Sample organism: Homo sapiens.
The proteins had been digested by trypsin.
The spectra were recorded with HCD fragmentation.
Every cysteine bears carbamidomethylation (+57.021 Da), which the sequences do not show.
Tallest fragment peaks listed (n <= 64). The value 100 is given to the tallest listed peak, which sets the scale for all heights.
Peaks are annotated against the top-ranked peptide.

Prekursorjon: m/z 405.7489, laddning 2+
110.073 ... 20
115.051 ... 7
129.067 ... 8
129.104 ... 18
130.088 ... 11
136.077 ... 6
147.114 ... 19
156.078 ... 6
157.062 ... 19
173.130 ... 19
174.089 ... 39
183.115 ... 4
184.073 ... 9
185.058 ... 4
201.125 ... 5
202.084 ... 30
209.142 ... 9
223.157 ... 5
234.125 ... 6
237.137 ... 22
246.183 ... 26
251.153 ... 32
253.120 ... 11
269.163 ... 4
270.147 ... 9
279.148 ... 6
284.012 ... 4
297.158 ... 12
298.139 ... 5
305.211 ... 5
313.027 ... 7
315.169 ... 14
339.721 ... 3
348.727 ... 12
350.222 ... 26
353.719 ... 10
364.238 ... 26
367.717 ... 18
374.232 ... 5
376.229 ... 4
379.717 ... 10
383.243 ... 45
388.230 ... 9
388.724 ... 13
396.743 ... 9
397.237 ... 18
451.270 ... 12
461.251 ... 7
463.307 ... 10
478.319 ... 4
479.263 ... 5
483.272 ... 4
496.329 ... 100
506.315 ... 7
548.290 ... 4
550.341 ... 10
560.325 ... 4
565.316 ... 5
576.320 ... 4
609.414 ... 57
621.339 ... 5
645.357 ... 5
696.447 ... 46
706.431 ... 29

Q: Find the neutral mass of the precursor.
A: The calculation (m/z − 1.00728) × 2 returns 809.483 Da.

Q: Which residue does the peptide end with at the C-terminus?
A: K, lysine.

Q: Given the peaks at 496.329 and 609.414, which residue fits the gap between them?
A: For a gap of 113.085, the match is leucine or isoleucine (L/I), with residue mass 113.084.

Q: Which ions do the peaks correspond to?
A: y1 +K at 147.11 | y2 +V at 246.18 | y3 +H at 383.24 | y4 +L at 496.33 | y5 +I at 609.41 | y5++ at 305.21 | y6 +S at 696.45 | y6++ at 348.73 | b2 +NS at 202.08 | b3 +I at 315.17 | b5 +LH at 565.32 | y1-H2O at 129.10 | y1-NH3 at 130.09 | y4-H2O at 478.32 | y6-H2O++ at 339.72 | b2-H2O at 184.07 | b2-NH3 at 185.06 | b3-H2O at 297.16 | b3-NH3 at 298.14 | b5-NH3 at 548.29 | a2 at 174.09 | p-H2O++ at 396.74 | p-NH3++ at 397.24 | int. SI-CO at 173.13 | int. SI-H2O at 183.12 | int. SI at 201.13 | int. HV-CO at 209.14 | int. LH-CO at 223.16 | int. HV at 237.14 | int. LH at 251.15 | int. LHV at 350.22 | int. ILH at 364.24 | int. SILH at 451.27 | int. ILHV at 463.31 | immonium H at 110.07

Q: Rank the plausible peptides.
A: NSILHVK (firm, 99%)

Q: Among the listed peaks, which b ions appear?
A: b2, b3 and b5.

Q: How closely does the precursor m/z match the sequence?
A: Error in ppm: +9.0 (calculated m/z 405.7452).